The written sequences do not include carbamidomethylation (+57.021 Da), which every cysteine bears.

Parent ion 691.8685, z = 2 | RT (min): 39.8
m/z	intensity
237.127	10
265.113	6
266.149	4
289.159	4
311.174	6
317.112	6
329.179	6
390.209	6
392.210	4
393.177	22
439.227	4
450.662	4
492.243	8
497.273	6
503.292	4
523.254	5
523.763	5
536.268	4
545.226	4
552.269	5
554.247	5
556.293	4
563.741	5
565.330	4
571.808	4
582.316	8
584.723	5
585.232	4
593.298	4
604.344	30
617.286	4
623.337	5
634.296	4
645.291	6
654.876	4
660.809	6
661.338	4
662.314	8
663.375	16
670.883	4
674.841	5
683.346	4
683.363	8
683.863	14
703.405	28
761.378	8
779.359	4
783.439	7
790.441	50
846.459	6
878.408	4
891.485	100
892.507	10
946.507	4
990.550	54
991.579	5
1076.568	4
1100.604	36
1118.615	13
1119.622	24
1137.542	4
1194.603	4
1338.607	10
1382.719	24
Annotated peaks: [(289.159, "y2"), (390.209, "y3"), (503.292, "y4"), (604.344, "y5"), (703.405, "y6"), (790.441, "y7"), (891.485, "y8"), (990.550, "y9"), (1118.615, "y10"), (393.177, "b3"), (492.243, "b4"), (593.298, "b5"), (1100.604, "y10-H2O"), (662.314, "b6-H2O"), (761.378, "b7-H2O"), (1076.568, "b10-H2O"), (237.127, "a2"), (683.346, "prec-NH3²⁺"), (1382.719, "prec"), (329.179, "internal QVT")]
Plausible peptides:
1. TYQVTSVTITNR, probability 99%
Modified residues: none | Formula: C59H99N17O21 | Share of listed intensity explained: 62% | Observed mass: 1381.722 Da | Order taken from the database: T1-Y2, N11-R12

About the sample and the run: The protein sample was treated with trypsin for digestion. What were the spectra measured on? timsTOF Pro.